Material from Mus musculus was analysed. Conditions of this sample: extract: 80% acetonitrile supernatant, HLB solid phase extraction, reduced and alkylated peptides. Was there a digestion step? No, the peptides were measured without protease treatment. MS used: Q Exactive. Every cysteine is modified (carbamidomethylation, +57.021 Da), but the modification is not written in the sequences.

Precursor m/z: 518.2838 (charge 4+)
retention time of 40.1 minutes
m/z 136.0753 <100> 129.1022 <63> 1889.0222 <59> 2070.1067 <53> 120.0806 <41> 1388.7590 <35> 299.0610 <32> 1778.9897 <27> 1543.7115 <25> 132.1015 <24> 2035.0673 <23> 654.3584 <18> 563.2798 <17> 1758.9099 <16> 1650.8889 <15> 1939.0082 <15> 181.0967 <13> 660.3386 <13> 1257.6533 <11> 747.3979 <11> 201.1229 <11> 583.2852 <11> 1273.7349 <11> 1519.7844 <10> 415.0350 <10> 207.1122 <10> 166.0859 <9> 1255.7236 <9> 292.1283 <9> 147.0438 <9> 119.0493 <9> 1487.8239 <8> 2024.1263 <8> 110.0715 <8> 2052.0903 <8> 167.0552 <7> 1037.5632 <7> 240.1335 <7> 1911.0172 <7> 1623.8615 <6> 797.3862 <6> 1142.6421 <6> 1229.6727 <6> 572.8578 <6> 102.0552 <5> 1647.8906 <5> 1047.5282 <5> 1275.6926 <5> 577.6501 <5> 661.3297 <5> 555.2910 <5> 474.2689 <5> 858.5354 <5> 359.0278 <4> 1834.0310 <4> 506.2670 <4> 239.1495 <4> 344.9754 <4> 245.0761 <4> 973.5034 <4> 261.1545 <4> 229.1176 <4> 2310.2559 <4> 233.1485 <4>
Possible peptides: {"YQKYVDEASKKEIKDIL": "99%"}
Intensity explained: 45%; Bonds covered: 7 of 16; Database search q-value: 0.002; Organism: Mus musculus
Fragment annotation: 132.1015 [y1] | 858.5354 [y7] | 1273.7349 [y11] | 1388.7590 [y12] | 1487.8239 [y13] | 1650.8889 [y14] | 1778.9897 [y15] | 292.1283 [b2] | 583.2852 [b4] | 797.3862 [b6] | 1939.0082 [b16] | 1255.7236 [y11-H2O] | 1889.0222 [y16-H2O] | 555.2910 [a4] | 1911.0172 [a16] | 2070.1067 [precursor] | 102.0552 [immonium E] | 136.0753 [immonium Y]